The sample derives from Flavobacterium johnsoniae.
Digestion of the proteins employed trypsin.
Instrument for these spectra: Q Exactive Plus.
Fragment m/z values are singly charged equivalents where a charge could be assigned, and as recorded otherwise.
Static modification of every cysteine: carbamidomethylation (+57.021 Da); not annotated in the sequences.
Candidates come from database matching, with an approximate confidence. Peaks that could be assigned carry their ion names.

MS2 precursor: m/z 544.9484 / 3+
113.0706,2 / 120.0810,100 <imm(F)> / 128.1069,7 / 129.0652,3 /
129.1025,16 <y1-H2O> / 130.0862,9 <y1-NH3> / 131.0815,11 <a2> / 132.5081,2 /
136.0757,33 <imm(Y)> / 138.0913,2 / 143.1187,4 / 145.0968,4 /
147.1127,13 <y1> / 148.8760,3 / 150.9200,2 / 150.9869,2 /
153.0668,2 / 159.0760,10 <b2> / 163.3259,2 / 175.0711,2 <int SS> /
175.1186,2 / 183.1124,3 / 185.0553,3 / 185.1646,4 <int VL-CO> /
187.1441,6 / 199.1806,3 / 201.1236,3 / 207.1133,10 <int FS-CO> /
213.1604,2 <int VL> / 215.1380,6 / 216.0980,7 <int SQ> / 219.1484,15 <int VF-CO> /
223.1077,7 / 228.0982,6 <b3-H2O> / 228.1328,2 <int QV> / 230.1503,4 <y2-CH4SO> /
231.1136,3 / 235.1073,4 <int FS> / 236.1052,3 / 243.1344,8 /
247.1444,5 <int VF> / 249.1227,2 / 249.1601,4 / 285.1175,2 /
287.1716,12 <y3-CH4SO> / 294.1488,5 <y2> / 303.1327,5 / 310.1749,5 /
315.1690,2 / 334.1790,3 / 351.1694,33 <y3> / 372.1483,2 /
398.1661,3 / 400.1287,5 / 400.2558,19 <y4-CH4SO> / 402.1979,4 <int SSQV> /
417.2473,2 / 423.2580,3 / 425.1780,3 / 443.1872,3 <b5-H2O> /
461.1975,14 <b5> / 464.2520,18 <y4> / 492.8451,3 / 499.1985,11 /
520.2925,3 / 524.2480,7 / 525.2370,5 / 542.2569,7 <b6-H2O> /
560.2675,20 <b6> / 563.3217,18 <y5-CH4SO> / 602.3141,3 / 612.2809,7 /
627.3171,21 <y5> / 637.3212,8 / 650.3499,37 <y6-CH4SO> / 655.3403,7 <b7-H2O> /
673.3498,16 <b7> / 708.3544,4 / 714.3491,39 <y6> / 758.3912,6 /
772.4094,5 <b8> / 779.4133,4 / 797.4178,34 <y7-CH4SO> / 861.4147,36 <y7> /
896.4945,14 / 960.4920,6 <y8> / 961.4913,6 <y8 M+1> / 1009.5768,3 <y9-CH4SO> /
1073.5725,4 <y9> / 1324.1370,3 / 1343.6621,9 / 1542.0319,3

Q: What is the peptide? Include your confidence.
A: ASSSQVLVFSYIGM[Oxidation]K
Confidence: secure, 99%